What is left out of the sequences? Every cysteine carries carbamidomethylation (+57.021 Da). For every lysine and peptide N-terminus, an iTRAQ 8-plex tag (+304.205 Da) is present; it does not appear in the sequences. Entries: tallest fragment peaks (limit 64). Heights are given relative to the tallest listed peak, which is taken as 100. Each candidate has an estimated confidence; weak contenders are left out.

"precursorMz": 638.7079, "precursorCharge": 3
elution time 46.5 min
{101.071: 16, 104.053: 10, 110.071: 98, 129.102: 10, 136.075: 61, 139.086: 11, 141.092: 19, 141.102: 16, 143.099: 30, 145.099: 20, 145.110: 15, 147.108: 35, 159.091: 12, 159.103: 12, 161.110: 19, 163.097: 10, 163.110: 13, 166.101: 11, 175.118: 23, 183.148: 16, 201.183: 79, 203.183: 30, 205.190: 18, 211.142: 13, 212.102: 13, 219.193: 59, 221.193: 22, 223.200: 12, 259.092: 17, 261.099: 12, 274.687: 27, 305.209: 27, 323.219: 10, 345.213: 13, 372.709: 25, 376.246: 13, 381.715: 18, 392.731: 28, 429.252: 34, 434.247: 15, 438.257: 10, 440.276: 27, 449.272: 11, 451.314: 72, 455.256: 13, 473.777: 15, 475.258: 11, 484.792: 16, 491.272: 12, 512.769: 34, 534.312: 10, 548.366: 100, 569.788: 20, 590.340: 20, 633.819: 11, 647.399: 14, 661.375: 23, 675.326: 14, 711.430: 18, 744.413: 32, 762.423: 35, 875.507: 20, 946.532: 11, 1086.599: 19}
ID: EGVATLAASVYPK (prob. 0.99)
Modifications: only the fixed ones
Chemical formula: C73[13C]14H144N20[15N]2O25
Calculated monoisotopic mass: 1913.1083 Da
Matched intensity: 32%
Bonds covered: 9 of 12
Measured neutral mass: 1913.102 Da
Specificity: one end was not made by the enzyme
Residues whose order the peaks leave open: A7-V10
Fragment annotation:
{101.071: 16 (unknown), 104.053: 10 (unknown), 110.071: 98 (unknown), 129.102: 10 (unknown), 136.075: 61 (Imm-Y), 139.086: 11 (unknown), 141.092: 19 (unknown), 141.102: 16 (unknown), 143.099: 30 (unknown), 145.099: 20 (unknown), 145.110: 15 (unknown), 147.108: 35 (unknown), 159.091: 12 (unknown), 159.103: 12 (unknown), 161.110: 19 (unknown), 163.097: 10 (unknown), 163.110: 13 (unknown), 166.101: 11 (unknown), 175.118: 23 (unknown), 183.148: 16 (unknown), 201.183: 79 (unknown), 203.183: 30 (unknown), 205.190: 18 (unknown), 211.142: 13 (unknown), 212.102: 13 (unknown), 219.193: 59 (unknown), 221.193: 22 (unknown), 223.200: 12 (unknown), 259.092: 17 (unknown), 261.099: 12 (unknown), 274.687: 27 (y2++), 305.209: 27 (cleaved tag), 323.219: 10 (unknown), 345.213: 13 (unknown), 372.709: 25 (unknown), 376.246: 13 (unknown), 381.715: 18 (unknown), 392.731: 28 (unknown), 429.252: 34 (unknown), 434.247: 15 (b1), 438.257: 10 (unknown), 440.276: 27 (unknown), 449.272: 11 (unknown), 451.314: 72 (y1), 455.256: 13 (unknown), 473.777: 15 (unknown), 475.258: 11 (unknown), 484.792: 16 (unknown), 491.272: 12 (b2), 512.769: 34 (unknown), 534.312: 10 (unknown), 548.366: 100 (y2), 569.788: 20 (unknown), 590.340: 20 (b3), 633.819: 11 (unknown), 647.399: 14 (unknown), 661.375: 23 (b4), 675.326: 14 (unknown), 711.430: 18 (y3), 744.413: 32 (b5-H2O), 762.423: 35 (b5), 875.507: 20 (b6), 946.532: 11 (unknown), 1086.599: 19 (b9-H2O)}

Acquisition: Taxon: Prorocentrum donghaiense. Experimental condition: material: cells; medium: K medium in filtered seawater (30 psu); itraq mix: 19, 22, 25 and 28 °C, two biological replicates each. Digestion enzyme: trypsin. MS/MS on Q Exactive, fragmentation by HCD.